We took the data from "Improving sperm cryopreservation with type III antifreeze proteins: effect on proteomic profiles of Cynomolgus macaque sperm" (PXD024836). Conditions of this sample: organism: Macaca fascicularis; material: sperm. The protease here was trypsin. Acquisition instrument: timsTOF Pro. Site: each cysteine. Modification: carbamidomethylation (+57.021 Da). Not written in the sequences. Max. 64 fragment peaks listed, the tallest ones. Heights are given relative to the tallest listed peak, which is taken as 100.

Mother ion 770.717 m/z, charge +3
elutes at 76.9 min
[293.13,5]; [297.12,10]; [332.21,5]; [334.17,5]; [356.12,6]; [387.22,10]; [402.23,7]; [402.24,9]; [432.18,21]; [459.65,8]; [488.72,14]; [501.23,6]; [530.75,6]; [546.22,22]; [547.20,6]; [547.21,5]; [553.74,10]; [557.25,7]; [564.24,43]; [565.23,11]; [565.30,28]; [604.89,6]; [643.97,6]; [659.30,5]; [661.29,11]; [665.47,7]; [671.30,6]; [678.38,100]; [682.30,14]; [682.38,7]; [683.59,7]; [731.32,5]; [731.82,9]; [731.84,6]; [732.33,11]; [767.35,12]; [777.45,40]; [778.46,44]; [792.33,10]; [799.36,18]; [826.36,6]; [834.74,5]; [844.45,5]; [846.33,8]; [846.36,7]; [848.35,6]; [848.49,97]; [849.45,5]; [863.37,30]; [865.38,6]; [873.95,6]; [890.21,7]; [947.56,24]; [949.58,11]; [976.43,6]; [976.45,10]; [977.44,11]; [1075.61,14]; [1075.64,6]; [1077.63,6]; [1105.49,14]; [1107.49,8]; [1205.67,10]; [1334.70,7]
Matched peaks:
b3-NH3	297.12
y4	402.24
b5-H2O	546.22
b5-NH3	547.21
b5	564.24
y5	565.30
b6	661.29
y6	678.38
y7	777.45
y7+i	778.46
b7	792.33
b8-NH3	846.33
y8	848.49
b8	863.37
y9	947.56
b9	976.45
y10	1075.61
b10	1105.49
Proposed sequence: QGQYSPMAIEEQVAVIYAGVR at M+1
Probability: 55%
Could also be: QGQYSPMAIEEQ[+0.9840]VAVIYAGVR (prob. 30%); other (prob. 15%)
Measured neutral mass: 2309.129 Da (M+1 peak)